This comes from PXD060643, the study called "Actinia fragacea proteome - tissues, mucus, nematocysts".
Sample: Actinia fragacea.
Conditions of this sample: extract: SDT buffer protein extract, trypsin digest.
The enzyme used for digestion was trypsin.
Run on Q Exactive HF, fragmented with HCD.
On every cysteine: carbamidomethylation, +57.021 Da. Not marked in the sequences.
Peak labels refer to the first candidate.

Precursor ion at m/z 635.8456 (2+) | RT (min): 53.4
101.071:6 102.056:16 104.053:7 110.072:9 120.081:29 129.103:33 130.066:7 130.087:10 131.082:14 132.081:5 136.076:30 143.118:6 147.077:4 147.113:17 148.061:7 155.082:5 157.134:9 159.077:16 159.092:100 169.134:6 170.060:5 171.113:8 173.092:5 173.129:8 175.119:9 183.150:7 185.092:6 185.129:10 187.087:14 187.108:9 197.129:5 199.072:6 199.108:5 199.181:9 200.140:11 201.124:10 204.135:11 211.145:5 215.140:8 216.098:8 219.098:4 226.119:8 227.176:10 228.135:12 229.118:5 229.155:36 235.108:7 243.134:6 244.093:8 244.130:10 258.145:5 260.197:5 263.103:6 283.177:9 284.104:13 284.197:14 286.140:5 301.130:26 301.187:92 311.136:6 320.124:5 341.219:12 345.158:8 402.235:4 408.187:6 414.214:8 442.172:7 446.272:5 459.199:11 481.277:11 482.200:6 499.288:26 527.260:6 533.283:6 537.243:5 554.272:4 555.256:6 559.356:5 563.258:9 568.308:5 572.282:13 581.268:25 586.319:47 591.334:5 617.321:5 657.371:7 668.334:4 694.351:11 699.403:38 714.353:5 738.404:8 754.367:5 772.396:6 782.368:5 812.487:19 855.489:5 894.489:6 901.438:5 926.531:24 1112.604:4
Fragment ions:
147.113 → y1+
204.135 → y2+
301.187 → y3+
402.235 → y4+
499.288 → y5+
586.319 → y6+
699.403 → y7+
812.487 → y8+
926.531 → y9+
1112.604 → y10+
159.077 → b2+
345.158 → b3+
459.199 → b4+
572.282 → b5+
772.396 → b7+
129.103 → y1-H2O+
130.087 → y1-NH3+
187.108 → y2-NH3+
283.177 → y3-H2O+
481.277 → y5-H2O+
568.308 → y6-H2O+
442.172 → b4-NH3+
554.272 → b5-H2O+
555.256 → b5-NH3+
668.334 → b6-NH3+
131.082 → a2+
155.082 → internal PG
171.113 → internal PT-CO
173.129 → internal LS-CO
185.092 → internal SP
199.108 → internal PT
199.181 → internal LL-CO
200.140 → internal NL-CO
201.124 → internal LS
227.176 → internal LL
228.135 → internal NL
286.140 → internal SPT
301.130 → internal WN
341.219 → internal NLL
414.214 → internal WNL
159.092 → imm. W
Rank 1: SAWNLLSPTPGK
ID confidence: confident, 99%
Modifications: none
Elemental formula: C58H91N15O17
Calculated mass: 1269.6717 Da
Mass error: +3.9 ppm